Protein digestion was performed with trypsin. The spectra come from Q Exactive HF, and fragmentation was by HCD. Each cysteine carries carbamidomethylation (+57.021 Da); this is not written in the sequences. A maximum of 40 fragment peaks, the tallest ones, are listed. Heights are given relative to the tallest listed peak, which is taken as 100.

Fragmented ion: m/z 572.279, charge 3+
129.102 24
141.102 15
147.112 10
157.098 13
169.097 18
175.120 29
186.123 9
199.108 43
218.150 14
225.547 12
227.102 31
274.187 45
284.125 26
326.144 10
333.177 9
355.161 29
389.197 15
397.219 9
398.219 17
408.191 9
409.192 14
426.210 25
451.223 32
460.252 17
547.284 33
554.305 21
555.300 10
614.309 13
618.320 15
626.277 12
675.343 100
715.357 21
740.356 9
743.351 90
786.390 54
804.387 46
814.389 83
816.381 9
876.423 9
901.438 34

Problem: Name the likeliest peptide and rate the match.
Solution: TMRPAGEAPEGASGEVR
Conf.: 0.99

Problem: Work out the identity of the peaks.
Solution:
* 141.102 = internal PA-CO
* 169.097 = internal PA
* 175.120 = y1
* 199.108 = internal PE-CO
* 227.102 = internal PE
* 274.187 = y2
* 284.125 = internal PEG
* 355.161 = internal PAGE
* 389.197 = b3
* 451.223 = y9^2
* 460.252 = y4
* 547.284 = y5
* 614.309 = b6
* 618.320 = y6
* 675.343 = y7
* 715.357 = a7
* 743.351 = b7
* 786.390 = a8
* 804.387 = y8
* 814.389 = b8
* 901.438 = y9

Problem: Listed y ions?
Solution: y1, y2, y4, y5, y6, y7, y8 and y9.

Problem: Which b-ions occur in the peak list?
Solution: b3, b6, b7 and b8.